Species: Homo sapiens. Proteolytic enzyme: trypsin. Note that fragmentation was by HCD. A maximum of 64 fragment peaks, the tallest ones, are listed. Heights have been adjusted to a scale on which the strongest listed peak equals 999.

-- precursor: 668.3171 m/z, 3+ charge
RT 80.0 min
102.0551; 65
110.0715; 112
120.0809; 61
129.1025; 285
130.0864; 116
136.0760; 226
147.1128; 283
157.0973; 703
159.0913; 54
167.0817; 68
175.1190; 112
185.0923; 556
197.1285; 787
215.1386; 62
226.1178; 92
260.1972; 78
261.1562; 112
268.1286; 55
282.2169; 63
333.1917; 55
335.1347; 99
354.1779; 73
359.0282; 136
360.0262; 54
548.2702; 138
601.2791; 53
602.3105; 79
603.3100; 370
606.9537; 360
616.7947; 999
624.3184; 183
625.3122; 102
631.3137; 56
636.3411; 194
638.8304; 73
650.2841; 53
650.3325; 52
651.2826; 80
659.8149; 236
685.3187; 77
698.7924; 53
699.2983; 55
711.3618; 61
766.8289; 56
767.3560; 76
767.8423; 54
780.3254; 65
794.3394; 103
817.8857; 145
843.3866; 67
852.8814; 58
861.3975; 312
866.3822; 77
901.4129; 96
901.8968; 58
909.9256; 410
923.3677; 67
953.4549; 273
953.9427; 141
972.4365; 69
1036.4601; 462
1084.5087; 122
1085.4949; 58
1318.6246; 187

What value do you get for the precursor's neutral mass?
2001.929 Da, calculated as (m/z − 1.00728) × 3.

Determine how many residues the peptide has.
Length: 18 residues.

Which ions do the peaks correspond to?
- 147.11: y1 +K
- 260.20: y2 +L
- 711.36: y6
- 1084.51: y9 +MNQ
- 1318.62: y11 +PH
- 659.81: y11++
- 767.36: y13++ +TN
- 817.89: y14++ +T
- 861.40: y15++ +S
- 909.93: y16++ +P
- 606.95: y16+++
- 185.09: b2 +PS
- 685.32: b7
- 129.10: y1-H2O
- 130.09: y1-NH3
- 852.88: y15-NH3++
- 167.08: b2-H2O
- 901.41: b9-H2O
- 157.10: a2
- 110.07: immonium H
- 136.08: immonium Y

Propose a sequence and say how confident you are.
PSPSTTNPHMNQSSNYLK [0.99]